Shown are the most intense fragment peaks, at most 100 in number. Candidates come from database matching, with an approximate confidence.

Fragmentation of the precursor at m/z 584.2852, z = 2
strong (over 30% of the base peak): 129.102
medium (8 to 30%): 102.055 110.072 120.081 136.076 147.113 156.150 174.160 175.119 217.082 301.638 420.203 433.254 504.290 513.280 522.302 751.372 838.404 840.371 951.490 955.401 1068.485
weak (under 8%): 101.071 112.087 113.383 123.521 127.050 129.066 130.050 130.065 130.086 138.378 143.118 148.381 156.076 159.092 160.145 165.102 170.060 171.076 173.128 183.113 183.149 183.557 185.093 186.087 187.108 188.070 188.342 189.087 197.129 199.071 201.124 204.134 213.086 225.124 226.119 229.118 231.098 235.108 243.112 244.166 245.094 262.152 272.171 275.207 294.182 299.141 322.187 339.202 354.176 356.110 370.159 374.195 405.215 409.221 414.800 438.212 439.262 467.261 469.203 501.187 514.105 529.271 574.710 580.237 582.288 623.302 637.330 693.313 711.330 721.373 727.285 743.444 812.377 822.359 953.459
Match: TDLSNDIFSR
Conf.: very strong
Other candidates: none
Modified residues: none
Calculated mass: 1166.5568 Da
Matched intensity: 23%
Bonds covered: 8 of 9
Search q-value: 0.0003
Precursor neutral mass: 1166.556 Da
Residues the ladder does not order: T1-D2
Annotation: y1 175.119, y2 262.152, y3 409.221, y4 522.302, y5 637.330, y6 751.372, y7 838.404, y8 951.490, b2 217.082, y4-H2O 504.290, b2-H2O 199.071, a2 189.087, imm(R-NH3) 112.087, imm(F) 120.081

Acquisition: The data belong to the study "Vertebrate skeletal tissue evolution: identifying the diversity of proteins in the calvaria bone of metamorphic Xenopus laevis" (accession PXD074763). Origin (species): Xenopus laevis. Conditions of this sample: material: calvaria bone (frontoparietal); time: stage NF60 (metamorphic tadpole). Enzymatic digestion was performed using trypsin. MS instrument: Q Exactive HF-X. Charge deconvolution was applied to those fragments whose charge was readable.